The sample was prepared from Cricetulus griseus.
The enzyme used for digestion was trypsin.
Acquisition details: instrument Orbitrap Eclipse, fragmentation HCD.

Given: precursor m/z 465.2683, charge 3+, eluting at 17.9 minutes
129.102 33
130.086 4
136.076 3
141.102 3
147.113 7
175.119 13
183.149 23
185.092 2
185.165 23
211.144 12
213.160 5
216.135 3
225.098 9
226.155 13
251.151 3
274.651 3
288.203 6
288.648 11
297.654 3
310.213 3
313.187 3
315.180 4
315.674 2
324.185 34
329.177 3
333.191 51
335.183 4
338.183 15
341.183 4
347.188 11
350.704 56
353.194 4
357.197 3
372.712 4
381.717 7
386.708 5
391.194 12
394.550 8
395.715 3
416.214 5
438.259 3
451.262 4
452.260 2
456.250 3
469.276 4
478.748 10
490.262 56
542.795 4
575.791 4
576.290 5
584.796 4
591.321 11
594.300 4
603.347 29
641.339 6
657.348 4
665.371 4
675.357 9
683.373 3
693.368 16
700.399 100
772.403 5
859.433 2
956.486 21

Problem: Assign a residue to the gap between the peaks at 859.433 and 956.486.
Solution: Difference 97.053, in line with proline (P) (residue mass 97.053).

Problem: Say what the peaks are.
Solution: 129.10: y1-H2O; 130.09: y1-NH3; 147.11: y1; 185.17: a2; 211.14: b4-NH3++; 213.16: b2; 310.21: b3; 313.19: KPS internal; 329.18: y6-H2O++; 338.18: y6++; 357.20: PMK internal; 386.71: y7++; 394.55: y11+++; 416.21: y4; 478.75: y9++; 542.80: y10++; 591.32: y11++; 772.40: y7; 859.43: y8; 956.49: y9

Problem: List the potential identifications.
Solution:
  VIPKPSPMKPGDK	firm
Apparently also in the isolation window: HSKPGSVPIVSER, charge 3, m/z 464.92; its peaks: 175.12: y1; 225.10: b2; 353.19: b3; 391.19: y3; 490.26: y4; 594.30: b6; 603.35: y5; 693.37: b7; 700.40: y6